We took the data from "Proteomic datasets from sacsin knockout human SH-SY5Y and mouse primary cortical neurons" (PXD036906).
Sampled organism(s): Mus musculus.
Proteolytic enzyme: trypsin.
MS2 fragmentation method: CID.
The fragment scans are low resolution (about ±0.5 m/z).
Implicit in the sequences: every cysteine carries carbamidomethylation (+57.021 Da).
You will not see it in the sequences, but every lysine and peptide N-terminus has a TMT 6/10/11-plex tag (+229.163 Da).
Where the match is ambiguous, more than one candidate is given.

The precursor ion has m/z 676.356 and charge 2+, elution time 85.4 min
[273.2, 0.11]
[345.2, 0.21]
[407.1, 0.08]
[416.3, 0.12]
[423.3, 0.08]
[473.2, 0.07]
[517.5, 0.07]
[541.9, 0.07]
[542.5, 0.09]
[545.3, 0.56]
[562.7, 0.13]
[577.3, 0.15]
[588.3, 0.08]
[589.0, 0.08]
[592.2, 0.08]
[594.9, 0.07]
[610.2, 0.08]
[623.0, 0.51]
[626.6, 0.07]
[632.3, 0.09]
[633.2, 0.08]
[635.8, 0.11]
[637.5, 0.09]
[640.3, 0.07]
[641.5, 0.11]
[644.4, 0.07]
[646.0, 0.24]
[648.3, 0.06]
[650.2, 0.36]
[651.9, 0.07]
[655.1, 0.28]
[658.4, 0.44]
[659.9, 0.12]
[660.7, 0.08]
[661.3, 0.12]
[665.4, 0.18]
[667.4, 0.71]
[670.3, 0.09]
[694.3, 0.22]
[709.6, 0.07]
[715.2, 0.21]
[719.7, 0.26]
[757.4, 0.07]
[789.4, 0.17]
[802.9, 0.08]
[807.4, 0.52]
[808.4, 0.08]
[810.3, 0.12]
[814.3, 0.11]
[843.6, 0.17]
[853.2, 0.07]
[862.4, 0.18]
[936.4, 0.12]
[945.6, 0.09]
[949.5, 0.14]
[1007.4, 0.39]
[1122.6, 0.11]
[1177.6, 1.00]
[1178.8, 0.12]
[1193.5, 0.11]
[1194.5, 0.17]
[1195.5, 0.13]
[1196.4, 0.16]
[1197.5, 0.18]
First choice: DAEIGFSLDR (99%)
Molecular formula: C56[13C]4H95N14[15N]O20
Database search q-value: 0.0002
Organism: Mus musculus
Order not shown by the fragments: L8-D9
Fragment ions:
* 345.2 = b1
* 416.3 = b2
* 473.2 = y4-NH3
* 545.3 = b3
* 637.5 = y5
* 640.3 = b4-H2O
* 658.4 = b4
* 667.4 = parent-H2O++
* 694.3 = y6
* 715.2 = b5
* 789.4 = y7-H2O
* 807.4 = y7
* 808.4 = y7 isotope
* 862.4 = b6
* 936.4 = y8
* 949.5 = b7
* 1007.4 = y9
* 1177.6 = b9